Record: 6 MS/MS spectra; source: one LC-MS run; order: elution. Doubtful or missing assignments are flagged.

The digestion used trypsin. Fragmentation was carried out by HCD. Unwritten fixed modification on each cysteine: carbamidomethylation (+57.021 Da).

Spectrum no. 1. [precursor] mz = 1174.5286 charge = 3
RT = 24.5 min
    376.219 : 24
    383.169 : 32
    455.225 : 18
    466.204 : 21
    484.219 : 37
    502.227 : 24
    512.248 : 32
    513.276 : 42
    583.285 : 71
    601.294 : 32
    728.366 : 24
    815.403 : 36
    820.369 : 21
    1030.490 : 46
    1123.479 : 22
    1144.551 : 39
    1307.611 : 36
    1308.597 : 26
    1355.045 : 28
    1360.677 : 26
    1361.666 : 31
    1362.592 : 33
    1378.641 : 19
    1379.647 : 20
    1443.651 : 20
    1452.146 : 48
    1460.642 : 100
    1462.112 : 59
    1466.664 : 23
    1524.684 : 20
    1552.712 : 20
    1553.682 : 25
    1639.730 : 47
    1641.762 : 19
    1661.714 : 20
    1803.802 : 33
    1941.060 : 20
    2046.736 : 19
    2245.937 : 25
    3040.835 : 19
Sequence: VTGGGTGAPVSNNYSNQNYSSSAYNSQSSQHQTK as its M+1 isotope
Estimated confidence: 0.90
Competing matches: n/a
Modified residues: none
Monoisotopic mass: 3519.5523 Da
Fragment matches:
m/z 376.219: y3
m/z 455.225: b6-H2O
m/z 512.248: b7-H2O
m/z 513.276: y4
m/z 583.285: b8-H2O
m/z 601.294: b8
m/z 728.366: y6
m/z 815.403: y7
m/z 820.369: y15 2+
m/z 1030.490: y9
m/z 1123.479: y20 2+
m/z 1144.551: y10
m/z 1307.611: y11
m/z 1362.592: y24 2+
m/z 1378.641: y12
m/z 1379.647: y12 13C
m/z 1452.146: y26-NH3 2+
m/z 1460.642: y26 2+
m/z 1524.684: y28 2+
m/z 1552.712: y14
m/z 1639.730: y15
m/z 2245.937: y20

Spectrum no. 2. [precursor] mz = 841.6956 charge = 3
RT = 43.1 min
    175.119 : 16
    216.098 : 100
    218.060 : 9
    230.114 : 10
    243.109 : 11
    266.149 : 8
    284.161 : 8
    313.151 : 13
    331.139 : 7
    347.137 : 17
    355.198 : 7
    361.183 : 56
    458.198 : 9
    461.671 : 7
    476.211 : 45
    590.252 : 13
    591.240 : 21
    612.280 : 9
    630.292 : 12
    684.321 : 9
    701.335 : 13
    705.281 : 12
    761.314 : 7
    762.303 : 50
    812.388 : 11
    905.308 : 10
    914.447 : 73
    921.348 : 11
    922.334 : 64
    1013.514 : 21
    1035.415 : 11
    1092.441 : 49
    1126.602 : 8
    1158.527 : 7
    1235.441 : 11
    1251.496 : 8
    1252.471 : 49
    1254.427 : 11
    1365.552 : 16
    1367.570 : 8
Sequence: TNMPSVASQNQLCGLCGNN(+0.98)DGER
Estimated confidence: 0.70
Competing matches: TNMPSVASQNQLCGLCGN(+0.98)NDGER - 0.30
Positional isomers that this scan does not fully resolve.
Fragment matches (best match):
m/z 175.119: y1
m/z 216.098: b2
m/z 218.060: internal CG
m/z 243.109: internal QN
m/z 266.149: internal PSV-H2O
m/z 284.161: internal PSV
m/z 347.137: b3
m/z 355.198: internal PSVA
m/z 361.183: y3
m/z 458.198: y4-H2O
m/z 461.671: y8 2+
m/z 476.211: y4
m/z 591.240: y5
m/z 612.280: b6-H2O
m/z 630.292: b6
m/z 701.335: b7
m/z 705.281: y6
m/z 762.303: y7
m/z 905.308: y8-NH3
m/z 922.334: y8
m/z 1035.415: y9
m/z 1092.441: y10
m/z 1158.527: b11
m/z 1235.441: y11-NH3
m/z 1252.471: y11
m/z 1365.552: y12

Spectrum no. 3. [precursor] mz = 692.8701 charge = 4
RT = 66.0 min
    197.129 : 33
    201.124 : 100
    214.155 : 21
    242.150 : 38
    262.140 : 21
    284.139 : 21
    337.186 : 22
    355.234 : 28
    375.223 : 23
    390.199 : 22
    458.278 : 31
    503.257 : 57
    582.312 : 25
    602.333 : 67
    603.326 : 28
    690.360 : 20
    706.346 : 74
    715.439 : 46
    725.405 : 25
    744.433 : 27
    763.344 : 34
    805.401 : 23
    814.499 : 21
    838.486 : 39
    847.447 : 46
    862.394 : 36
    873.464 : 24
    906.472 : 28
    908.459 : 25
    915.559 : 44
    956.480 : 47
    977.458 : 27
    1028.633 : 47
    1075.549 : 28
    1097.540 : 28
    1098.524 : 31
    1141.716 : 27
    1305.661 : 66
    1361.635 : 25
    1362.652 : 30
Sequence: QIILQSTAPWVSHPQTMFVVAQER as its M+2 isotope
Estimated confidence: 0.90
Competing matches: n/a
Modified residues: none
Monoisotopic mass: 2765.4323 Da
Fragment matches:
m/z 214.155: a2
m/z 242.150: b2
m/z 355.234: b3
m/z 503.257: y4
m/z 956.480: y16 2+
m/z 1305.661: y11

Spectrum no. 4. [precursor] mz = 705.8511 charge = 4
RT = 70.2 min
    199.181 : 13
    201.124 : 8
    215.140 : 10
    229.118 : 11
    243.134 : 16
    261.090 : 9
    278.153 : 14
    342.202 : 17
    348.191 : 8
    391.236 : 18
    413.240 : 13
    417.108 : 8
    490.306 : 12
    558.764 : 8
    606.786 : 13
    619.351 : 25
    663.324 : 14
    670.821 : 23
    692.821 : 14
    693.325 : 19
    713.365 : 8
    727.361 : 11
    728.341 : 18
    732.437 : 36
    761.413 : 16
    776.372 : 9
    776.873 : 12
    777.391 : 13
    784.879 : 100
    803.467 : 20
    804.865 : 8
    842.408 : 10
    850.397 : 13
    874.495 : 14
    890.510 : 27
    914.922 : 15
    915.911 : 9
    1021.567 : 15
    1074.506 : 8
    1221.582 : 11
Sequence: IAYFTQHHVDQLDMETSAIEVLMK as its M+1 isotope
Estimated confidence: 0.99
Competing matches: n/a
Modified residues: none
Monoisotopic mass: 2818.3670 Da
Fragment matches:
m/z 201.124: internal LD-CO
m/z 215.140: internal IE-CO
m/z 229.118: internal LD
m/z 243.134: internal IE
m/z 261.090: internal ME
m/z 278.153: y2
m/z 342.202: internal IEV
m/z 348.191: b3
m/z 391.236: y3
m/z 413.240: internal AIEV
m/z 490.306: y4
m/z 606.786: b10 2+
m/z 619.351: y5
m/z 670.821: b11 2+
m/z 727.361: b12 2+
m/z 732.437: y6
m/z 776.372: b13-NH3 2+
m/z 776.873: b13-NH3 2+ 13C
m/z 784.879: b13 2+
m/z 803.467: y7
m/z 850.397: b14 2+
m/z 890.510: y8
m/z 914.922: b15 2+

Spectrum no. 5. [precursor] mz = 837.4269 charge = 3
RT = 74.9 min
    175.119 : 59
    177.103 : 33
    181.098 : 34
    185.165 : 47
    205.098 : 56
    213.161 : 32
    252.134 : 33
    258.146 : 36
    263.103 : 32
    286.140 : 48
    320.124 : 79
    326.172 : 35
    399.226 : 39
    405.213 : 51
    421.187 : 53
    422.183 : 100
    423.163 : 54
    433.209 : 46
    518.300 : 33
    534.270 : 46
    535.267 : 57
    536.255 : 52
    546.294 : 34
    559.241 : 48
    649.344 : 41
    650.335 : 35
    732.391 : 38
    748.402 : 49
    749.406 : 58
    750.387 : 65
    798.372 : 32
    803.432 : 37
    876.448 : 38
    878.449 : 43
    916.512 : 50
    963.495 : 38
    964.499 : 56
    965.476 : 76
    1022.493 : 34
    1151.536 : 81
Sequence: FDGLLLSGLPTASSDASQ(+0.98)TLISCR
Estimated confidence: 0.60
Competing matches: FDGLLLSGLPTASSDASQTLISCR as its M+1 isotope - 0.15
The 1 Da shift has two readings: isotope or deamidation.
Fragment matches (best match):
m/z 175.119: y1
m/z 258.146: internal LSG
m/z 263.103: b2
m/z 286.140: internal DGL
m/z 320.124: b3
m/z 399.226: internal DGLL
m/z 405.213: a4
m/z 422.183: y3
m/z 433.209: b4
m/z 518.300: a5
m/z 535.267: y4
m/z 546.294: b5
m/z 559.241: internal PTASSD
m/z 749.406: y6
m/z 803.432: b8
m/z 878.449: y7
m/z 916.512: b9
m/z 965.476: y8
m/z 1151.536: y10

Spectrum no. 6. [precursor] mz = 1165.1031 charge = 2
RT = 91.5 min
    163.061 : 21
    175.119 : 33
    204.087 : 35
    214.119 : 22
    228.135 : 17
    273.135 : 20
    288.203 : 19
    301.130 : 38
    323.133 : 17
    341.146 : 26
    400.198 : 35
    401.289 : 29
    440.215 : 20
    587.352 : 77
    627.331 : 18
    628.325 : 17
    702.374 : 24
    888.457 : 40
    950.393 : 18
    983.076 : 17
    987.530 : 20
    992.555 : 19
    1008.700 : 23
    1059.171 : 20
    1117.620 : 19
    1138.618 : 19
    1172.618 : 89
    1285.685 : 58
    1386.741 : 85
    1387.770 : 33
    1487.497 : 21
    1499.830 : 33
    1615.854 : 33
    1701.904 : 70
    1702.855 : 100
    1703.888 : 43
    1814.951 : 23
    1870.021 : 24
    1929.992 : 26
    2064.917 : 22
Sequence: VNWNLSDLTLGQVWDADILR as its M+1 isotope
Estimated confidence: 0.85
Competing matches: VNWN(+0.98)LSDLTLGQVWDADILR - 0.15
The 1 Da shift has two readings: isotope or deamidation.
Modified residues: none
Monoisotopic mass: 2327.1910 Da
Fragment matches (best match):
m/z 175.119: y1
m/z 214.119: b2
m/z 228.135: internal NL
m/z 273.135: internal NW-CO
m/z 288.203: y2
m/z 301.130: internal NW
m/z 400.198: b3
m/z 401.289: y3
m/z 587.352: y5
m/z 627.331: b5
m/z 702.374: y6
m/z 888.457: y7
m/z 987.530: y8
m/z 1172.618: y10
m/z 1285.685: y11
m/z 1386.741: y12
m/z 1499.830: y13
m/z 1701.904: y15
m/z 1814.951: y16